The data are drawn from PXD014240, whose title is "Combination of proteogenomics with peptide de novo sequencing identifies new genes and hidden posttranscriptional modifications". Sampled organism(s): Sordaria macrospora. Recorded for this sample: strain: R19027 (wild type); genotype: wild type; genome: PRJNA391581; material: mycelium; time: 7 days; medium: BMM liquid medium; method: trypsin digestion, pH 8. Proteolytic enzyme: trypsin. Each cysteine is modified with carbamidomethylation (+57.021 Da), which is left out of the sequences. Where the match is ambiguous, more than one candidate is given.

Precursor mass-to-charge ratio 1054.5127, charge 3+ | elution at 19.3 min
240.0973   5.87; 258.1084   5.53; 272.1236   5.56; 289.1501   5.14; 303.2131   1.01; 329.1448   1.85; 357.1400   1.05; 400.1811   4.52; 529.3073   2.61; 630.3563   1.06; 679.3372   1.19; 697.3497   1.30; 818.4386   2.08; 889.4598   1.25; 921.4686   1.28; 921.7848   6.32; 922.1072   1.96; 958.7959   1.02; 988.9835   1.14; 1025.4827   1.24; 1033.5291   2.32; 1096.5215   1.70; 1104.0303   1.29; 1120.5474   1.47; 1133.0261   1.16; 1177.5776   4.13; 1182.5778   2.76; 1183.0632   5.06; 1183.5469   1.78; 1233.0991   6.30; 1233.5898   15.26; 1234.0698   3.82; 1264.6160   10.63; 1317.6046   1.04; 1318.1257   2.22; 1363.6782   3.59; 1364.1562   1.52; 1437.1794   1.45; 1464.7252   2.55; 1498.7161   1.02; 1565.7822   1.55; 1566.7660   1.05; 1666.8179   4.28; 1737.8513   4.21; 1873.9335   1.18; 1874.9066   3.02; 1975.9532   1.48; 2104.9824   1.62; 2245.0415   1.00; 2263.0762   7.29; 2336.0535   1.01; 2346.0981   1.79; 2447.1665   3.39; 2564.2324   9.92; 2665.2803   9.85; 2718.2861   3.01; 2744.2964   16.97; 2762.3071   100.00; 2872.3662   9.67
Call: AAEQPTVTTGTETHATTTVSGSGSASTTPERK
Confidence: 0.99
Formula: C128H213N39O54
Monoisotopic mass: 3160.5120 Da
Precursor mass error: +1.3 ppm
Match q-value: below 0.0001
Source protein: Uncharacterized protein (SMACR_06292, A0A8S8ZWH9)
Precursor neutral mass: 3160.516 Da
Residues whose order the peaks leave open: A1-E3, G10-T11, G23-S24, S26-T27, P29-E30, R31-K32
Peaks accounted for:
240.0973   5.87 (int EQ-H2O); 258.1084   5.53 (int EQ); 272.1236   5.56 (b3); 289.1501   5.14 (n/a); 303.2131   1.01 (y2); 329.1448   1.85 (int AEQ); 357.1400   1.05 (n/a); 400.1811   4.52 (b4); 529.3073   2.61 (y4); 630.3563   1.06 (y5); 679.3372   1.19 (b7-H2O); 697.3497   1.30 (b7); 818.4386   2.08 (y7); 889.4598   1.25 (y8); 921.4686   1.28 (n/a); 921.7848   6.32 (n/a); 922.1072   1.96 (n/a); 958.7959   1.02 (n/a); 988.9835   1.14 (n/a); 1025.4827   1.24 (n/a); 1033.5291   2.32 (y10); 1096.5215   1.70 (n/a); 1104.0303   1.29 (n/a); 1120.5474   1.47 (y11); 1133.0261   1.16 (n/a); 1177.5776   4.13 (y12); 1182.5778   2.76 (y24^2); 1183.0632   5.06 (n/a); 1183.5469   1.78 (n/a); 1233.0991   6.30 (y25^2); 1233.5898   15.26 (n/a); 1234.0698   3.82 (n/a); 1264.6160   10.63 (y13); 1317.6046   1.04 (n/a); 1318.1257   2.22 (n/a); 1363.6782   3.59 (y14); 1364.1562   1.52 (n/a); 1437.1794   1.45 (y29-NH3^2); 1464.7252   2.55 (y15); 1498.7161   1.02 (n/a); 1565.7822   1.55 (y16); 1566.7660   1.05 (n/a); 1666.8179   4.28 (y17); 1737.8513   4.21 (y18); 1873.9335   1.18 (n/a); 1874.9066   3.02 (y19); 1975.9532   1.48 (y20); 2104.9824   1.62 (y21); 2245.0415   1.00 (y23-H2O); 2263.0762   7.29 (y23); 2336.0535   1.01 (n/a); 2346.0981   1.79 (y24-H2O); 2447.1665   3.39 (y25-H2O); 2564.2324   9.92 (y26); 2665.2803   9.85 (y27); 2718.2861   3.01 (n/a); 2744.2964   16.97 (y28-H2O); 2762.3071   100.00 (y28); 2872.3662   9.67 (y29-H2O)